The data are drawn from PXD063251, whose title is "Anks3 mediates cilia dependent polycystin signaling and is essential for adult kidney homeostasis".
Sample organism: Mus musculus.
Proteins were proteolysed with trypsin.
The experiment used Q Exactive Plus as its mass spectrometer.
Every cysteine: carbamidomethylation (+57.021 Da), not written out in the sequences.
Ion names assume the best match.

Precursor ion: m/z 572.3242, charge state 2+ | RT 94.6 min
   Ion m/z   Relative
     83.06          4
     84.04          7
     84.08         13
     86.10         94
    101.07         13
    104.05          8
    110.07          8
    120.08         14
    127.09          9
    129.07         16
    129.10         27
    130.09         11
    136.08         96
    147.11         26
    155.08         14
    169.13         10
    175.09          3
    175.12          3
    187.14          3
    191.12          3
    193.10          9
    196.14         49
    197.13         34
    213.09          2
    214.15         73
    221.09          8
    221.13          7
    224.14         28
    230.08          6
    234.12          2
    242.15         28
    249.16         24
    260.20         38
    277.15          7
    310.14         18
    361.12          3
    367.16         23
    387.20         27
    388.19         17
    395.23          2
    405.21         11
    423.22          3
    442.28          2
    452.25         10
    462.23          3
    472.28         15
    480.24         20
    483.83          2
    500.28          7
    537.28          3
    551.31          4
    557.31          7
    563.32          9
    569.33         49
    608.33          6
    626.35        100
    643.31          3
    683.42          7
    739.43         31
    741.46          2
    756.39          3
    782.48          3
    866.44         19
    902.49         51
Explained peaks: y1 +K at 147.11; y2 +I at 260.20; y4 +PD at 472.28; y5 +P at 569.33; y6 +G at 626.35; y7 +I at 739.43; y8 +Y at 902.49; b2 +QI at 242.15; b3 +Y at 405.21; y1-H2O at 129.10; y1-NH3 at 130.09; y5-H2O at 551.31; y6-H2O at 608.33; b2-H2O at 224.14; b3-H2O at 387.20; b3-NH3 at 388.19; b4-H2O at 500.28; b5-H2O at 557.31; b8-H2O at 866.44; a1 at 101.07; a2 at 214.15; precursor-H2O++ at 563.32; int GP-CO at 127.09; int GP at 155.08; int PD at 213.09; int IY-CO at 249.16; int IY at 277.15; int PPD at 310.14; int GPPD at 367.16; int PPDI at 423.22; imm. Q-NH3 at 84.04; imm. K-NH3 at 84.08; imm. L/I at 86.10; imm. Y at 136.08
Proposed peptide: QIYIGPPDIK
Certainty: very strong, 99%
Precursor error: +0.3 ppm
Backbone bonds with an ion: 7 of 9
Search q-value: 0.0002
Protein: Mitochondrial inner membrane m-AAA protease component AFG3L1 (Afg3l1, Q920A7)
Protein's organism: Mus musculus
Residues the ladder does not order: Q1-I2, P7-D8